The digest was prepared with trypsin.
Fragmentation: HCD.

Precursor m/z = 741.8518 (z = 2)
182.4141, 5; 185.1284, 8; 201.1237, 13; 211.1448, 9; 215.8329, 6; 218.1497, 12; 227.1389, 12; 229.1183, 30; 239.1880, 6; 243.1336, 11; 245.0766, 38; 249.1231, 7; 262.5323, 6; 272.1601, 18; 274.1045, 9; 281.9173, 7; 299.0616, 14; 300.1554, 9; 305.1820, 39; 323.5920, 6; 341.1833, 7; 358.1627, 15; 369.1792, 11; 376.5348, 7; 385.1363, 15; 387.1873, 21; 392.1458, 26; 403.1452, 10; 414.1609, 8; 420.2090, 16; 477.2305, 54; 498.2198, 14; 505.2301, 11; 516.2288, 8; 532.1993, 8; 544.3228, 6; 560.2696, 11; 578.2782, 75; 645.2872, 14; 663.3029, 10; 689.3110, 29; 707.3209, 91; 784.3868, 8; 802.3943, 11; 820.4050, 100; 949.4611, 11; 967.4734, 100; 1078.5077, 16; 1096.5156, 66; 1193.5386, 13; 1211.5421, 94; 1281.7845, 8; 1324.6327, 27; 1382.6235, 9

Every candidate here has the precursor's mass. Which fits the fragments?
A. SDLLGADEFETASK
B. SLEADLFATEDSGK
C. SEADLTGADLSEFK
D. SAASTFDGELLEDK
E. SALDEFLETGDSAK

Final answer: E, SALDEFLETGDSAK.

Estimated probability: 0.99
Peak assignments: 185.1284 (internal-AL) | 201.1237 (y2-NH3+) | 218.1497 (y2+) | 229.1183 (internal-LD) | 243.1336 (internal-LE) | 245.0766 (internal-DE) | 272.1601 (b3+) | 274.1045 (internal-TGD) | 300.1554 (internal-ALD) | 305.1820 (y3+) | 358.1627 (internal-LDE) | 369.1792 (b4-H2O+) | 387.1873 (b4+) | 392.1458 (internal-DEF) | 403.1452 (internal-ETGD) | 420.2090 (y4+) | 477.2305 (y5+) | 498.2198 (b5-H2O+) | 505.2301 (internal-LDEF) | 516.2288 (b5+) | 560.2696 (y6-H2O+) | 578.2782 (y6+) | 645.2872 (b6-H2O+) | 663.3029 (b6+) | 689.3110 (y7-H2O+) | 707.3209 (y7+) | 802.3943 (y8-H2O+) | 820.4050 (y8+) | 949.4611 (y9-H2O+) | 967.4734 (y9+) | 1078.5077 (y10-H2O+) | 1096.5156 (y10+) | 1193.5386 (y11-H2O+) | 1211.5421 (y11+) | 1324.6327 (y12+)